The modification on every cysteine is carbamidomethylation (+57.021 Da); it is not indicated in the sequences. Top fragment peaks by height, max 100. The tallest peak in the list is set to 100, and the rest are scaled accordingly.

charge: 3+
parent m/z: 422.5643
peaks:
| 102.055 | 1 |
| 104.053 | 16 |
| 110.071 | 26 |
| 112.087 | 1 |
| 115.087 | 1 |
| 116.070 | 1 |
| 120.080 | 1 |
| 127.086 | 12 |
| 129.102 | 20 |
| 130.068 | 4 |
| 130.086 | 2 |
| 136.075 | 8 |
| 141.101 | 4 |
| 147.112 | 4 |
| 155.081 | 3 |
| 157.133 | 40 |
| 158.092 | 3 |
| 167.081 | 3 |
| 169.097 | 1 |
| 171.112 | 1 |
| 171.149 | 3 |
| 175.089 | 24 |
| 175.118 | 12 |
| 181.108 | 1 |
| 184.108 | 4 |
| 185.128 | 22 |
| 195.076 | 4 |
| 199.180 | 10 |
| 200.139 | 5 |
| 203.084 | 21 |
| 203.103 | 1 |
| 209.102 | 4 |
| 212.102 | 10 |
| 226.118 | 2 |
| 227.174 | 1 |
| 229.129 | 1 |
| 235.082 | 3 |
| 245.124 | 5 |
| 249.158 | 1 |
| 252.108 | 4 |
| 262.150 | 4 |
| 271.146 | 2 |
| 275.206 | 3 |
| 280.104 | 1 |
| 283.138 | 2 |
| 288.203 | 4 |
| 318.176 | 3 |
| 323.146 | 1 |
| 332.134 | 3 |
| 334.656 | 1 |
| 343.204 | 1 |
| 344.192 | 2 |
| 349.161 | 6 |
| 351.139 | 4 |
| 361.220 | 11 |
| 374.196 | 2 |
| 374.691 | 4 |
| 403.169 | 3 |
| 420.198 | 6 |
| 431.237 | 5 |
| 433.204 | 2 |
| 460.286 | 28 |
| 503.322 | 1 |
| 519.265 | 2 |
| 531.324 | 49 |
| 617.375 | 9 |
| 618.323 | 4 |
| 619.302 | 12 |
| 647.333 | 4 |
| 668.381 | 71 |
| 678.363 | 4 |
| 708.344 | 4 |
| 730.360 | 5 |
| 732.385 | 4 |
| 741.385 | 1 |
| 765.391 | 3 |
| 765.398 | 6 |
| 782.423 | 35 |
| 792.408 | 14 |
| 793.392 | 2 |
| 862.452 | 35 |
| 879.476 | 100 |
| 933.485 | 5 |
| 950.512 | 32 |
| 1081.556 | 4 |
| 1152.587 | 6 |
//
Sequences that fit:
1. LAMAPNHAVVSR - 0.99
Chemical formula: C54H92N18O15S; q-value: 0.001; Protein: Lactotransferrin (LTF, P02788); Residues: 610-621; Protein's organism: Homo sapiens; Precursor neutral mass: 1264.671 Da; Cleavage: one end was not made by the enzyme
Ions assigned:
104.053: imm M
110.071: imm H
112.087: imm R-17
141.101: int. AP-28
157.133: a2
158.092: y1-17
169.097: int. AP
171.112: int. AV
175.089: int. AM-28
175.118: y1
181.108: int. HA-28
184.108: int. PN-28
185.128: b2
203.084: int. AM
209.102: int. HA
212.102: int. PN
245.124: y2-17
252.108: int. NH
262.150: y2
283.138: int. APN
323.146: int. NHA
343.204: y3-18
344.192: y3-17
349.161: int. PNH
361.220: y3
420.198: int. APNH
431.237: y8-18(2+)
460.286: y4
519.265: int. PNHAV
531.324: y5
668.381: y6
765.398: y7-17
782.423: y7
862.452: y8-17
879.476: y8
933.485: y9-17
950.512: y9
1081.556: y10
1152.587: y11

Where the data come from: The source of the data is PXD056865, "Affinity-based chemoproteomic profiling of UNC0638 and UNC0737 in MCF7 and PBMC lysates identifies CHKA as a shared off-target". The sample originates from Homo sapiens. Recorded for this sample: strain: peripheral blood mononuclear cells; material: whole cell lysate; extract: affinity pull-down on immobilised UNC0965 (biotinylated UNC0638). Digested with trypsin. Data were collected on Q Exactive. The peak lists were processed by MaxQuant, which moves fragments of known charge to their 1+ m/z.